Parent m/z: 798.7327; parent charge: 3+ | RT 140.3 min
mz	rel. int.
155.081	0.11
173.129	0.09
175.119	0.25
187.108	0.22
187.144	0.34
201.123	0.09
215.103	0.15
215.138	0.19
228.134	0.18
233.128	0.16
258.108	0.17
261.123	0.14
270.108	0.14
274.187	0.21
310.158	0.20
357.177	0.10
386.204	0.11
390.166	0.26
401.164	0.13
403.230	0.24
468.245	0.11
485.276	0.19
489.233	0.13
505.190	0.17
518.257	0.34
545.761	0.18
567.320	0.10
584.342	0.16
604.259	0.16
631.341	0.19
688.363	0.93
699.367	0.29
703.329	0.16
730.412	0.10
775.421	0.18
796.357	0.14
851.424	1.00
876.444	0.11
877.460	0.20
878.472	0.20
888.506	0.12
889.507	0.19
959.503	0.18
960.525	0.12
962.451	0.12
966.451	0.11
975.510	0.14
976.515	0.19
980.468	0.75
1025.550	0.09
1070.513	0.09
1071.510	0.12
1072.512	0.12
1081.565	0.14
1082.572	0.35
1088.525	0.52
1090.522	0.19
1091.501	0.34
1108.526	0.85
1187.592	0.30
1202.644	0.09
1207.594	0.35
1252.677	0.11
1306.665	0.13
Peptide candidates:
* TLGNVVDPYEVVQEYGLDEVR [99%]
PTMs: none; Formula: C106H164N26O37; Explained intensity: 72%; Cleavages seen: 16 of 20; Protein match: Methionine--tRNA ligase (metG, O67298); Residues: 299-319; Taxon: Aquifex aeolicus; Observed mass: 2393.176 Da
Ions assigned: {"175.12": "y1", "187.11": "internal-VD-CO", "187.14": "a2", "215.10": "internal-VD", "215.14": "b2", "228.13": "internal-VQ", "233.13": "internal-PY-CO", "258.11": "internal-QE", "261.12": "internal-PY", "274.19": "y2", "357.18": "internal-VQE", "386.20": "b4", "390.17": "internal-PYE", "403.23": "y3", "468.25": "b5-NH3", "485.28": "b5", "489.23": "internal-PYEV", "505.19": "internal-DPYE", "518.26": "y4", "545.76": "y9-H2O++", "584.34": "b6", "631.34": "y5", "688.36": "y6", "699.37": "b7", "851.42": "y7", "962.45": "y8-H2O", "980.47": "y8", "1070.51": "b10-H2O", "1071.51": "b10-H2O iso1", "1072.51": "b10-H2O iso2", "1088.53": "b10", "1090.52": "y19++", "1091.50": "y9-NH3", "1108.53": "y9", "1187.59": "b11", "1207.59": "y10", "1306.67": "y11"}
Likely interfering peptide: KDYLGDIAVLTGGQAITEDLGIK/3 at m/z 797.43, with y7 775.42, b8 876.44, y8 888.51, b9 975.51

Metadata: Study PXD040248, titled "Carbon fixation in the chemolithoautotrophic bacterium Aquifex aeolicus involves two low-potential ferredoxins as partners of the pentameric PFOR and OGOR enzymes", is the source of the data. Sample: Aquifex aeolicus. The sample: strain: VF5; material: cells; medium: SME mineral medium with thiosulfate under H2/CO2; time: late exponential phase; extract: total protein extract (5% SDS), S-Trap digestion. enzyme=trypsin. Acquired on Q Exactive with HCD.